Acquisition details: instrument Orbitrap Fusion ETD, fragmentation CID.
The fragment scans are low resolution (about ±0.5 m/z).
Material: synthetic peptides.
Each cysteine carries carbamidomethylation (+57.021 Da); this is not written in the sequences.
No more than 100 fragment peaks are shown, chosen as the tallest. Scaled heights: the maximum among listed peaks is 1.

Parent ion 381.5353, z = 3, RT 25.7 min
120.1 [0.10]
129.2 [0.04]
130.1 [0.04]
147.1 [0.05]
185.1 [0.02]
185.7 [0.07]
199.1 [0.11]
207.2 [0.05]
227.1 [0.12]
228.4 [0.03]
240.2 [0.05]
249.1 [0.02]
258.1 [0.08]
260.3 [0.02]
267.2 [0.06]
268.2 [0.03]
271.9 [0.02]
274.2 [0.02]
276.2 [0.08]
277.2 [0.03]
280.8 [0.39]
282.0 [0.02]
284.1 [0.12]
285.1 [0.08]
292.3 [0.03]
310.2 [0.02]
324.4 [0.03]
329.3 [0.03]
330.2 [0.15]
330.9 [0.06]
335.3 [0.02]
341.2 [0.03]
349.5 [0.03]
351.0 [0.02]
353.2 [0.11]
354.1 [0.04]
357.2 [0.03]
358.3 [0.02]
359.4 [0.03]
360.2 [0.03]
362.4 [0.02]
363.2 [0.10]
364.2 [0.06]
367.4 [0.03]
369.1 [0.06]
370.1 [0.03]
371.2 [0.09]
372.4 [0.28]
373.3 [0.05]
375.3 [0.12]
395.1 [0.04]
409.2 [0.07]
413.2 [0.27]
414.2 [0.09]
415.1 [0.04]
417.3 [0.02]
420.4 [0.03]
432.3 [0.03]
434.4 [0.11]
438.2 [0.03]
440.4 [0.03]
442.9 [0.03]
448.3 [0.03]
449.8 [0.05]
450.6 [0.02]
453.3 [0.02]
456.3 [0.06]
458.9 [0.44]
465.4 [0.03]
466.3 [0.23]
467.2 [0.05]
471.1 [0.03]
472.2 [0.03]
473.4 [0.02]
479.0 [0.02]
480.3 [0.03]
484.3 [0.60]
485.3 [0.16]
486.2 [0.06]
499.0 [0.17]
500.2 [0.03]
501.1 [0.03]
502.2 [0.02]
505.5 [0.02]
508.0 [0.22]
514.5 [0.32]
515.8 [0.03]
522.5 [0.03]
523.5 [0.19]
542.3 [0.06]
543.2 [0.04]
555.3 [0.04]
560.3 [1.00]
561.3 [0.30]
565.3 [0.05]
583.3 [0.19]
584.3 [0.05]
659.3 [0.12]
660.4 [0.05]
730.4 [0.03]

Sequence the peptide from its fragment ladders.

Taking the precursor at m/z 381.5353 with its charge of 3+, we get a neutral mass of 1141.584 Da.

The y series goes from the C-terminus, and its starting value is water plus a proton (19.018):
y1 147.1: +128.1 = K/Q
y2 276.2: +129.1 = E
y3 413.2: +137.0 = H
y4 560.3: +147.1 = F
y5 659.3: +99.0 = V
MH+ exceeds the last y ion by 483.3, corresponding to an unresolved gap

Beginning at a proton (1.007), read the b ions from the N-terminus:
b2 227.1: +226.1 = a gap that could be E + P, or L/I + L/I
b3 284.1: +57.0 = G
b4 371.2: +87.1 = S
b5 484.3: +113.1 = L/I
b6 583.3: +99.0 = V
b7 730.4: +147.1 = F
From: last b ion; to: whole peptide (MH+ - H2O); difference: 394.2 = an unresolved gap

From these steps alone: [gap 226.1]GSLVFHE(K/Q). L = Leu or Ile.

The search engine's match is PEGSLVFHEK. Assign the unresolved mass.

Gap 226.1 -> PE (226.095)
Its calculated mass is 1141.577 Da, and the precursor gives 1141.584.

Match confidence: 99%
Explained peaks: 120.1 = imm F, 147.1 = y1, 199.1 = a2, 227.1 = b2, 258.1 = y2-H2O or y6+++, 276.2 = y2, 280.8 = y4++, 284.1 = b3, 330.2 = y5++, 353.2 = b4-H2O, 371.2 = b4, 413.2 = y3, 414.2 = y3 isotope, 434.4 = b8++, 458.9 = y8++, 484.3 = b5, 485.3 = b5 isotope, 499.0 = b9++, 523.5 = y9++, 560.3 = y4, 561.3 = y4 isotope, 583.3 = b6, 584.3 = b6 isotope, 659.3 = y5, 660.4 = y5 isotope, 730.4 = b7